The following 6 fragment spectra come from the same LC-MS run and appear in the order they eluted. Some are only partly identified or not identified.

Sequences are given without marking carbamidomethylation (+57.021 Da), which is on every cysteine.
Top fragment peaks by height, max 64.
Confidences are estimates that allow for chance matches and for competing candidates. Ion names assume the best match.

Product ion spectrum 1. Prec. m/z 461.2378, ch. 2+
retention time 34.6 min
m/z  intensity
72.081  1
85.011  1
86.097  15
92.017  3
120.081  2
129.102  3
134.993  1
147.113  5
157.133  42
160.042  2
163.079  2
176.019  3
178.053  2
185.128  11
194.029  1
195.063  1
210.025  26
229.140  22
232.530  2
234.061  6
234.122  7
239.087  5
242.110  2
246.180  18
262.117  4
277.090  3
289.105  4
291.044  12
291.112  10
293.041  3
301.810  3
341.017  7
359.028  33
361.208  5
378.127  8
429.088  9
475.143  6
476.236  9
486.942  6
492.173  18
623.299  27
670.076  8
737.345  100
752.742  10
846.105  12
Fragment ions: Imm-V (72.081) | Imm-L/I (86.097) | Imm-F (120.081) | y1-H2O (129.102) | y1 (147.113) | a2 (157.133) | b2 (185.128) | internal NF-CO (234.122) | y2 (246.180) | internal NF (262.117) | y3 (361.208) | internal FDD (378.127) | y4 (476.236) | internal NFDD (492.173) | y5 (623.299) | y6 (737.345)
What it could be:
1. ALNFDDVK: 0.98
Neutral mass: 920.461 Da

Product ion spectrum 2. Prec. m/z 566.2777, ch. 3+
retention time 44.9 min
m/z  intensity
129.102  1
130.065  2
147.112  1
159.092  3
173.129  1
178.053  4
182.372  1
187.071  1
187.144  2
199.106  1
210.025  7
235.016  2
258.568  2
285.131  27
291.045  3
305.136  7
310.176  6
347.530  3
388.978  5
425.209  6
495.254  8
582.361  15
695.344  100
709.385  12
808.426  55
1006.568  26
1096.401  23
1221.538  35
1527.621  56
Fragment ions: a2 (129.102) | y1 (147.112) | Imm-W (159.092) | internal GE (187.071) | y2 (310.176) | y3 (425.209) | y6 (695.344) | y7 (808.426)
What it could be:
1. VGESAGWTTIGNVDYK: 0.90
Neutral mass: 1695.811 Da

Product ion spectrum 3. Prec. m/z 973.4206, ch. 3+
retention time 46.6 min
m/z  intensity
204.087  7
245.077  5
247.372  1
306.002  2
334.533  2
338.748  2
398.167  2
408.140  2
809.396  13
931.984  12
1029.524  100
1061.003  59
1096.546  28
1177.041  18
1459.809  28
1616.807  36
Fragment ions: b2 (245.077) | b3 (408.140) | y9 (1029.524) | y14 (1616.807)
What it could be:
1. DEYCCAGAFNNPTTCKPSSYSTLFK: 0.60
Neutral mass: 2917.240 Da

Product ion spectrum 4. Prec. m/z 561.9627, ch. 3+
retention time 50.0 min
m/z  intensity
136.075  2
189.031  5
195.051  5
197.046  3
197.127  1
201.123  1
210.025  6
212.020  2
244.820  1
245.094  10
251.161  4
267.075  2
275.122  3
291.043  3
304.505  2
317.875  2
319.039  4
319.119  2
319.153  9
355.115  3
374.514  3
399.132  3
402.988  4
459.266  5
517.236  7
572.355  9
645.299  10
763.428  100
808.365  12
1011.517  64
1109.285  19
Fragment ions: Imm-Y (136.075) | internal IS (201.123) | b5 (517.236) | b6 (645.299) | y7 (763.428) | b7 (808.365)
What it could be:
1. NPAYAQYISSTLISR: 0.50
Neutral mass: 1682.866 Da

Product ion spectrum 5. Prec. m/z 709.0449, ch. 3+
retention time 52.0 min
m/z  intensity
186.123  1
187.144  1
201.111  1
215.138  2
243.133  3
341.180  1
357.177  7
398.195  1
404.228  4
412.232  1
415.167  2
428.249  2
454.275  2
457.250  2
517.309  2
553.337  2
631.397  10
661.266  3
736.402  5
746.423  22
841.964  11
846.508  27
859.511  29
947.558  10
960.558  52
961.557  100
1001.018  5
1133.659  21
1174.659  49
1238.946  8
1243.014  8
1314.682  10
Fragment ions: a2 (187.144) | b2 (215.138) | y15^2 (841.964) | y7 (846.508) | y8 (947.558) | y10 (1133.659)
What it could be:
1. LTPMGEYTVSVTPDKLVFK: 0.90
Neutral mass: 2124.113 Da

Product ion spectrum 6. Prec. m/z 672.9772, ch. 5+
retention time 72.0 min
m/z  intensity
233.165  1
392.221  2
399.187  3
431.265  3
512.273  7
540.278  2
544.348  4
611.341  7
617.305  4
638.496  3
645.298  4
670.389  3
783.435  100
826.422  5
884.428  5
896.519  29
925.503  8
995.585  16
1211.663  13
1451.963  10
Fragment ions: a2 (233.165) | y8^2 (392.221) | internal PSDV (399.187) | b4 (431.265) | internal PSDVL (512.273) | internal PAINGS (540.278) | b5 (544.348) | internal PSDVLV (611.341) | y8 (783.435) | y9 (896.519) | y10 (995.585)
What it could be:
1. IFLGLPAAPGAAGSGFIPSDVLVSQVLPAINGSPK: 0.60
Neutral mass: 3359.850 Da

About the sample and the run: Digestion: trypsin. The mass spectrometer was Q Exactive.